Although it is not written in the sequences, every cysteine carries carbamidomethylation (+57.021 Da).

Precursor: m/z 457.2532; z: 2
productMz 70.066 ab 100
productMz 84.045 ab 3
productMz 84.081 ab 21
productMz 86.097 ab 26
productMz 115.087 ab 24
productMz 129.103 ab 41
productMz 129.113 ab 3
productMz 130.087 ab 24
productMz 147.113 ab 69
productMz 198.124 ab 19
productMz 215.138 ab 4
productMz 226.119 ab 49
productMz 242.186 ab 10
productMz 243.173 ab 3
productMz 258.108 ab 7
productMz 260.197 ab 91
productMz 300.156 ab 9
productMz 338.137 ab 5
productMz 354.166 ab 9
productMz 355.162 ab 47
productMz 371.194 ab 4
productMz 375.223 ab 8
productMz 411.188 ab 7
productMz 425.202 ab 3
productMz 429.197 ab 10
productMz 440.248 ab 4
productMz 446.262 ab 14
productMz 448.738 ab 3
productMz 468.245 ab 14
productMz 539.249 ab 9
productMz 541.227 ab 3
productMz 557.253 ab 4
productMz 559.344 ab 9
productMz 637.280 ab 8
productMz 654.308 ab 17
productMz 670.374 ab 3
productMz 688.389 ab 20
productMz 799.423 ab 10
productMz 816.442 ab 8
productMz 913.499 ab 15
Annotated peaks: 70.066 = immonium P | 84.045 = immonium E-18 | 84.081 = immonium K-17 | 86.097 = immonium L/I | 129.103 = y(1)-18 | 130.087 = y(1)-17 | 147.113 = y(1) | 198.124 = a(2) | 226.119 = b(2) | 242.186 = y(2)-18 | 243.173 = y(2)-17 | 258.108 = internal QE | 260.197 = y(2) | 300.156 = internal IAD | 338.137 = b(3)-17 | 355.162 = b(3) | 371.194 = internal QEI | 375.223 = y(3) | 429.197 = internal EIAD | 440.248 = a(4) | 446.262 = y(4) | 448.738 = parent-17(2+) | 468.245 = b(4) | 559.344 = y(5) | 637.280 = b(6)-17 | 654.308 = b(6) | 670.374 = y(6)-18 | 688.389 = y(6) | 799.423 = y(7)-17 | 816.442 = y(7) | 913.499 = parent
Plausible peptides:
- PQEIADIK - 99%
Molecular formula: C40H68N10O14
Mass error: +0.2 ppm
Source protein: 60S ribosomal protein L38 (BJF96_g6212, A0A2J8DC25)
Organism: Verticillium dahliae
Neutral mass: 912.492 Da
Order taken from the database: none

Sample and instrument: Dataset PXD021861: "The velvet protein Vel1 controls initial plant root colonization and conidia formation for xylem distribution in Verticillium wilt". The sample was sourced from Verticillium dahliae JR2. Recorded for this sample: strain: JR2; material: mycelium; medium: potato dextrose medium; time: 72 h growth; extract: GFP-Trap affinity pull-down. Enzyme: trypsin. The measurements were made on Q Exactive HF. Where isotope peaks gave a fragment's charge, it was converted to its singly charged m/z.